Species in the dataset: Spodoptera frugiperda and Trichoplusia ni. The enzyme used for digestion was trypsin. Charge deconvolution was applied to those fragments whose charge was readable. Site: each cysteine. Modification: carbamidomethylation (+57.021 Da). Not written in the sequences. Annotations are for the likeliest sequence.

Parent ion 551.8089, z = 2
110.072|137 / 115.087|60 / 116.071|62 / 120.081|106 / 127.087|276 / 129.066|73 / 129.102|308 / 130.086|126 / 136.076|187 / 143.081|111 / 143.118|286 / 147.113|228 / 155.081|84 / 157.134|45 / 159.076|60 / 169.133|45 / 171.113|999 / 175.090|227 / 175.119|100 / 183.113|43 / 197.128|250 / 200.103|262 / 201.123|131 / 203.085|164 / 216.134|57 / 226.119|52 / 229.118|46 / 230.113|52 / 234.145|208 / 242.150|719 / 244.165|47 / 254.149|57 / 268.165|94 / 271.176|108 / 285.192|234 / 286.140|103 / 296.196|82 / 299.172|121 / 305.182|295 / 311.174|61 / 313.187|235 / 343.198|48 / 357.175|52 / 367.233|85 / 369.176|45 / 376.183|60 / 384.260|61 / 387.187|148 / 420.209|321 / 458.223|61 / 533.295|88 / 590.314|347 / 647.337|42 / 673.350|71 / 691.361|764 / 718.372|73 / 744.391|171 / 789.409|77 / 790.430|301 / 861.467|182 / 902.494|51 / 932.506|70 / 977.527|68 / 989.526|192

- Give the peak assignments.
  {"115.087": "int(AA-CO)", "129.066": "int(GA)", "129.102": "y1-H2O+", "130.086": "y1-NH3+", "143.081": "int(AA)", "143.118": "a2+", "147.113": "y1+", "159.076": "int(TG)", "171.113": "b2+", "183.113": "int(VT-H2O)", "200.103": "int(GAA)", "201.123": "int(VT)", "216.134": "y2-H2O+", "229.118": "int(ID)", "234.145": "y2+", "242.150": "b3+", "285.192": "a4+", "286.140": "int(GID)", "299.172": "int(GAAV)", "305.182": "y3+", "313.187": "b4+", "343.198": "int(AAVT)", "357.175": "int(GIDA)", "387.187": "int(TGID)", "420.209": "y4+", "533.295": "y5+", "590.314": "y6+", "673.350": "y7-H2O+", "691.361": "y7+", "790.430": "y8+", "861.467": "y9+", "932.506": "y10+", "989.526": "y11+"}

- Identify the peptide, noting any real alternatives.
    LGAAVTGIDASK, probability 0.99

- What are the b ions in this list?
  b2, b3 and b4.